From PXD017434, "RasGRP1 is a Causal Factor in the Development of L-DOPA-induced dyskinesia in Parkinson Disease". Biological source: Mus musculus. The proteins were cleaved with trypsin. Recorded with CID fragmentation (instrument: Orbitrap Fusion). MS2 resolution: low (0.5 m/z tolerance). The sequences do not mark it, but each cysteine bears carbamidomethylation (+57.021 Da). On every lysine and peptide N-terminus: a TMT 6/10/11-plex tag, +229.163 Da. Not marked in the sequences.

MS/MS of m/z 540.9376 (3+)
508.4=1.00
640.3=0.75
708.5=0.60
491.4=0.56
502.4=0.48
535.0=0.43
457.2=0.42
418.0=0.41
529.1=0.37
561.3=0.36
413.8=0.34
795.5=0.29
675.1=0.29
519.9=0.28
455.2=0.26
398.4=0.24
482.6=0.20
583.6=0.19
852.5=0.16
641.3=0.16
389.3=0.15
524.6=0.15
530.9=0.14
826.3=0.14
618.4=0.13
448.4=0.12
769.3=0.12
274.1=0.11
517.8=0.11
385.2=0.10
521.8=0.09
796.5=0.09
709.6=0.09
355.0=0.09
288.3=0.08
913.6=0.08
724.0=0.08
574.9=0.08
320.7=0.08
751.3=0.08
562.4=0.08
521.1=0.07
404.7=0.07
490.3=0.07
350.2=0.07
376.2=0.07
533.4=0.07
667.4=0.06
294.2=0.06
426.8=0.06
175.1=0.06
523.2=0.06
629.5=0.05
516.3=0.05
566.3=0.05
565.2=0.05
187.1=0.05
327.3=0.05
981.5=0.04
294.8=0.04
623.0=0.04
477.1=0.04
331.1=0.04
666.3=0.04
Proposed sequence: FIAFSGEGQS(ph)LR
Conf.: 0.99
PTMs: phosphorylation on S10
Molecular formula: C67[13C]4H111N17[15N]O23P
Calculated monoisotopic mass: 1619.7912 Da
Mass error: -0.1 ppm
Matched intensity: 79%
Backbone bonds with an ion: 11 of 11
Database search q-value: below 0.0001
Taxon: Mus musculus
Residues the ladder does not order: none
Peak identities:
508.4=1.00 [precursor-H3PO4+++]
640.3=0.75 [y5]
708.5=0.60 [b4]
491.4=0.56 [b7++]
502.4=0.48 [none]
535.0=0.43 [precursor-H2O+++]
457.2=0.42 [y8++]
418.0=0.41 [b6-H2O++]
529.1=0.37 [none]
561.3=0.36 [b3]
413.8=0.34 [y7++]
795.5=0.29 [b5]
675.1=0.29 [b11-H3PO4++]
519.9=0.28 [b8++]
455.2=0.26 [y3]
398.4=0.24 [b5++]
482.6=0.20 [b7-H2O++]
583.6=0.19 [none]
852.5=0.16 [b6]
641.3=0.16 [y5 iso1]
389.3=0.15 [none]
524.6=0.15 [none]
530.9=0.14 [y9++]
826.3=0.14 [y7]
618.4=0.13 [b10-H3PO4++]
448.4=0.12 [y8-H2O++]
769.3=0.12 [y6]
274.1=0.11 [none]
517.8=0.11 [none]
385.2=0.10 [y6++]
521.8=0.09 [y9-H2O++]
796.5=0.09 [b5 iso1]
709.6=0.09 [b4 iso1]
355.0=0.09 [b4++]
288.3=0.08 [y2]
913.6=0.08 [none]
724.0=0.08 [b11++]
574.9=0.08 [b9-H2O++]
320.7=0.08 [y5++]
751.3=0.08 [y6-H2O]
562.4=0.08 [b3 iso1]
521.1=0.07 [none]
404.7=0.07 [y7-H2O++]
490.3=0.07 [b2]
350.2=0.07 [none]
376.2=0.07 [y6-H2O++]
533.4=0.07 [a3]
667.4=0.06 [b10++]
294.2=0.06 [none]
426.8=0.06 [b6++]
175.1=0.06 [y1]
523.2=0.06 [none]
629.5=0.05 [none]
516.3=0.05 [none]
566.3=0.05 [none]
565.2=0.05 [y4-H2O]
187.1=0.05 [none]
327.3=0.05 [none]
981.5=0.04 [b7]
294.8=0.04 [none]
623.0=0.04 [y11++]
477.1=0.04 [none]
331.1=0.04 [none]
666.3=0.04 [none]